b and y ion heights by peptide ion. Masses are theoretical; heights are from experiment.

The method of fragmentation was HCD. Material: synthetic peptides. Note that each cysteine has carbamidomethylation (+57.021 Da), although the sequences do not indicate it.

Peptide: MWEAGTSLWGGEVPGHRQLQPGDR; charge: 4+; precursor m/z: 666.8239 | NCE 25
175.119	7 = y1
318.127	30 = b2
420.890	10 = y11^3
447.170	10 = b3
518.207	3 = b4
534.941	3 = y15^3
596.968	20 = y16^3
630.831	57 = y11^2
634.662	3 = y17^3
663.673	3 = y18^3
680.366	13 = y12^2
716.363	13 = y20^3
740.042	17 = y21^3
744.887	17 = y13^2
773.398	23 = y14^2
783.056	27 = y22^3
801.908	100 = y15^2
845.083	10 = y23^3
848.383	3 = b16^2
876.392	7 = b8
894.948	47 = y16^2
951.490	7 = y17^2
995.006	7 = y18^2

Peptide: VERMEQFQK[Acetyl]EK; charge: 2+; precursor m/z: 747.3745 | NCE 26
147.113	43 = y1
229.118	8 = b2
276.155	31 = y2
446.261	58 = y3
574.320	9 = y4
609.800	49 = b9^2
633.319	64 = y9^2
645.302	30 = b5
674.322	30 = b10^2
773.361	41 = b6
849.446	26 = y6
920.429	39 = b7
978.489	9 = y7
1048.488	74 = b8
1109.530	27 = y8
1218.594	73 = b9
1347.636	100 = b10

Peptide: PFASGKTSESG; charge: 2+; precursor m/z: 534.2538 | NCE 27
163.071	11 = y2
245.128	61 = b2
292.114	1 = y3
316.166	25 = b3
403.198	7 = b4
453.222	10 = b9^2
480.194	2 = y5
485.727	4 = y10^2
496.738	12 = b10^2
588.314	3 = b6
608.289	2 = y6
665.310	14 = y7
689.362	2 = b7
752.342	35 = y8
776.394	2 = b8
823.379	100 = y9
905.436	7 = b9
970.448	34 = y10